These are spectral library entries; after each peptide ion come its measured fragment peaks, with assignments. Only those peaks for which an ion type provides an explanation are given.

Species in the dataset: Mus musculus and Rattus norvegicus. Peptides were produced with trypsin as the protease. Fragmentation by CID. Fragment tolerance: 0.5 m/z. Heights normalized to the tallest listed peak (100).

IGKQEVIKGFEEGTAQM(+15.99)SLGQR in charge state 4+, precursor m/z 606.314
360.12 82 y3
361.18 9 y3+i
473.27 50 y4
560.28 88 y5
561.18 34 y5+i
655.32 10 b6
707.32 64 y6
750.07 100 b21^3 or b14-H2O^2
759.08 82 b14^2
794.55 80 b15^2
835.46 44 y7
858.56 57 b16^2
975.62 24 b18^2
Confidence: almost certain, 99%

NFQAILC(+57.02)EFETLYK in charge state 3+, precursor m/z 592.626
234.05 9 a2
262.13 5 b2
310.11 23 y2
344.15 10 b6^2
390.22 10 b3
400.70 21 y6^2
423.23 15 y3
461.09 35 b4
465.15 5 y7^2
524.21 40 y4
536.23 23 y8-H2O^2
545.22 100 y8^2
556.28 15 b5-H2O
557.25 60 b5-NH3
558.17 4 b5-NH3+i
601.74 24 y9^2
635.26 7 y5-H2O
653.35 61 y5
658.36 5 y10^2
670.32 25 b6-NH3
687.34 44 b6
693.84 12 y11^2
724.73 23 b12-H2O^2
733.69 13 b12^2
757.89 24 y12^2
800.37 74 y6
815.38 18 b13^2
847.39 9 b7
929.48 67 y7
976.35 26 b8
1089.48 20 y8
1335.55 10 b11-H2O
Confidence: almost certain, 99%

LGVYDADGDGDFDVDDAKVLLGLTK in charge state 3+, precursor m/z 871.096
418.28 5 y4
531.33 7 y5
548.32 5 b5
636.67 11 y12^2
644.51 7 y6
694.10 8 y13^2
734.45 7 b7
735.40 3 b7+i
743.53 9 y7
767.75 24 y14^2
911.40 15 y17^2
939.89 100 y18^2
942.56 9 y9
943.70 7 y9+i
997.33 68 y19^2
1023.83 11 y20-H2O^2 or y20-NH3^2
1271.90 8 y12
1272.90 6 y12+i
Confidence: almost certain, 99%